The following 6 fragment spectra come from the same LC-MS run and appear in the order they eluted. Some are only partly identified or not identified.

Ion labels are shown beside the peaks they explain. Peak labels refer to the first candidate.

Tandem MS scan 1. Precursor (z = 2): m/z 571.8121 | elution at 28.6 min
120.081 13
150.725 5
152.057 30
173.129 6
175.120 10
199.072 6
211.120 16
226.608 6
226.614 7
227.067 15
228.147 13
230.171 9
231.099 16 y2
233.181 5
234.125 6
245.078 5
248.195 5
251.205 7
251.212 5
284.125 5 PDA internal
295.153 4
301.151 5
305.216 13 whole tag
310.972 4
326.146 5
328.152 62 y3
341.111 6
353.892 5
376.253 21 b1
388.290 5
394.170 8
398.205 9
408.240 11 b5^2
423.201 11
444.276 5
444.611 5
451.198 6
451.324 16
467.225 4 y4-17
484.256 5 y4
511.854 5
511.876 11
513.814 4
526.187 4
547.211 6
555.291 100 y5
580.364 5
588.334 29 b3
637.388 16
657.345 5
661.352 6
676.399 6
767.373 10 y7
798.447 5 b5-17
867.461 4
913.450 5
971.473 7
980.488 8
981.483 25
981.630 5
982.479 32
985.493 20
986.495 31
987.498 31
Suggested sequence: (tmtpro)-APDARPPD
Confidence: 95%
Elemental formula: C43[13C]7H80N12[15N]2O16
Mass error: +3.9 ppm
Backbone bonds with an ion: 5 of 7

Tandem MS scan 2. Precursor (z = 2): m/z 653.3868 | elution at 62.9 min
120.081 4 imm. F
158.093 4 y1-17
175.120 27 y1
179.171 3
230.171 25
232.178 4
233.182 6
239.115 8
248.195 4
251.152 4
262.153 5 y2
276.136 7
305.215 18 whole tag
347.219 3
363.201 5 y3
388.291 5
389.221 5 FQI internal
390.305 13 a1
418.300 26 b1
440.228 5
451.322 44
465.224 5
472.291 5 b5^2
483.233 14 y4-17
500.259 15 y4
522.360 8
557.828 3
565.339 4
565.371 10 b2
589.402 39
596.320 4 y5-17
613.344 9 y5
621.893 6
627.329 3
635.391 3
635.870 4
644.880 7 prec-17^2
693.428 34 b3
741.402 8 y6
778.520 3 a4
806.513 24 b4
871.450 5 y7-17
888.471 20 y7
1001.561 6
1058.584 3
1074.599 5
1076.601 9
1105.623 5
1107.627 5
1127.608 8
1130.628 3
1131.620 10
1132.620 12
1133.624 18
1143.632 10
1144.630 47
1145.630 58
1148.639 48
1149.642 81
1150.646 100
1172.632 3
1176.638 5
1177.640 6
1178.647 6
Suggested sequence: (tmtpro)-IFQIHTSR
Confidence: 99%
Elemental formula: C53[13C]7H97N15[15N]2O15
Mass error: +5.0 ppm
Backbone bonds with an ion: 7 of 7

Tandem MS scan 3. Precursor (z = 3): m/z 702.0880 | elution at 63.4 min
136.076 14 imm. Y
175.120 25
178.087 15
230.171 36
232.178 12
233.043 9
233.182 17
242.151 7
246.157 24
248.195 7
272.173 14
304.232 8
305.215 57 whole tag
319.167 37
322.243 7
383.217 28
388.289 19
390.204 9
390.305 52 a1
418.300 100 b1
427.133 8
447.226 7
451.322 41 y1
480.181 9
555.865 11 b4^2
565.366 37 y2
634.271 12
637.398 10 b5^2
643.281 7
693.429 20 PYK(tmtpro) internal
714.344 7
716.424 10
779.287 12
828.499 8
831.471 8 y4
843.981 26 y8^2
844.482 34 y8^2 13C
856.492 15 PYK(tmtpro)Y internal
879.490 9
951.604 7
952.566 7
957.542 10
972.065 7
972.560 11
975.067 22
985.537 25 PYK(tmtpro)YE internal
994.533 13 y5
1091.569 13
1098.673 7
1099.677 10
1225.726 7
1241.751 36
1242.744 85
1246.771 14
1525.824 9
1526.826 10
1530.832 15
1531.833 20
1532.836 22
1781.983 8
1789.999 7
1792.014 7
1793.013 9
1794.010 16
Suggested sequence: (tmtpro)-IPYK(tmtpro)YEHNK(tmtpro)
Confidence: 75%

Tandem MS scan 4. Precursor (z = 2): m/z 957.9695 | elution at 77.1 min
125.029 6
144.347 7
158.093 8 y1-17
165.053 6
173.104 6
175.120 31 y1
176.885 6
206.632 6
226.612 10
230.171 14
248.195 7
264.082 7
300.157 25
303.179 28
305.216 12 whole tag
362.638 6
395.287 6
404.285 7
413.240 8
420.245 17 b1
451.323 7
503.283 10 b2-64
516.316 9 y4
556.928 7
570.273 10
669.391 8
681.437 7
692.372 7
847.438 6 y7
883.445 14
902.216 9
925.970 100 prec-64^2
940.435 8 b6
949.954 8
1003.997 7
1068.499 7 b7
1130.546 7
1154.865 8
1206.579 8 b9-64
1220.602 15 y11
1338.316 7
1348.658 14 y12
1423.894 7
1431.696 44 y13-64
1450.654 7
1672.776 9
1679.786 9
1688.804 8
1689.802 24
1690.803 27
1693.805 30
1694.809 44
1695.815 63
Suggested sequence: (tmtpro)-DM(ox)QGSTQAMEEIVR
Confidence: 90%
Elemental formula: C71[13C]7H132N20[15N]2O29S2
Mass error: +5.1 ppm
Backbone bonds with an ion: 7 of 13

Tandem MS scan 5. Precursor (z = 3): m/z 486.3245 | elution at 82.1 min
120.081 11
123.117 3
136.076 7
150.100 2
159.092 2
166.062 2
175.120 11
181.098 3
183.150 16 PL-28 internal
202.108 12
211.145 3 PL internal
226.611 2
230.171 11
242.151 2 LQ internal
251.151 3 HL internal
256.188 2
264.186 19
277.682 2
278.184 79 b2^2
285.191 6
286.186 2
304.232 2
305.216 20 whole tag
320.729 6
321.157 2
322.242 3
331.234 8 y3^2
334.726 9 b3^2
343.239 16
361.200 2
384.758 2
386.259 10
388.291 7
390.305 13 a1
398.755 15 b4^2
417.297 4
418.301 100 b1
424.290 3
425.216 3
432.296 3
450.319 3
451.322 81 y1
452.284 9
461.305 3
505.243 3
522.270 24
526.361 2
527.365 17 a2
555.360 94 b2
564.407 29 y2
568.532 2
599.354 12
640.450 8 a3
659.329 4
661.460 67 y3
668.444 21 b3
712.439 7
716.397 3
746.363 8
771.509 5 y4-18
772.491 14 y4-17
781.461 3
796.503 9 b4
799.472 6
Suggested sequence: (tmtpro)-LHLQPLK(tmtpro)
Confidence: 70%
Lower-ranked matches: (tmtpro)-LHLQPIK(tmtpro) (25%)

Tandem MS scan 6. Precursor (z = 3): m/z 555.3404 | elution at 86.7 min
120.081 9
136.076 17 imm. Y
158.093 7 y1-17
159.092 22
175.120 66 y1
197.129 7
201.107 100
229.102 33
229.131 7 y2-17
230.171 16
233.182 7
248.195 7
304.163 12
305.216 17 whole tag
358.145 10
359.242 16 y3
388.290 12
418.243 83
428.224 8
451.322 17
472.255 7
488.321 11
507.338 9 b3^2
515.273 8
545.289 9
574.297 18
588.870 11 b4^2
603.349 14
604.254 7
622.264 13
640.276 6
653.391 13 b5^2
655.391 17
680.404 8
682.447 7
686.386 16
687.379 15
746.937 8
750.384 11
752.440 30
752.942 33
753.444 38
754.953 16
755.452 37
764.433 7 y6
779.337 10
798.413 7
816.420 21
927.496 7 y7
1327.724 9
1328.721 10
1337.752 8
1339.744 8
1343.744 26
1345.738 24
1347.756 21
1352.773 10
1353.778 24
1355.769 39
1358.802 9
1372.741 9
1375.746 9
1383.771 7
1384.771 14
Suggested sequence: (tmtpro)-K(tmtpro)YLYEIAR
Confidence: 90%
Elemental formula: C66[13C]14H128N14[15N]4O19
Mass error: +2.4 ppm
Backbone bonds with an ion: 6 of 7

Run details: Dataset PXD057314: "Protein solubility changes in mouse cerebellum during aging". The biological material was derived from Mus musculus. The study examines how protein solubility in mouse cerebellum changes with age, profiling soluble and insoluble (insolubilome) tissue fractions. Samples were pooled in one 18-plex TMT set, and each run is one basic pH reverse phase fraction of that pooled mix. Tissue fractions separated on short gels, in-gel trypsin digestion, TMT 18-plex labelling, pooling, basic pH RP offline fractionation, then nano C18 RP LC-MS/MS (90 min) on Orbitrap Exploris 480 in data-dependent HCD mode. Sample details: run type: fraction series; material: cerebellum; fraction: 30. Protein digestion was performed with trypsin. MS2 spectra: HCD, acquired on Orbitrap Exploris 480.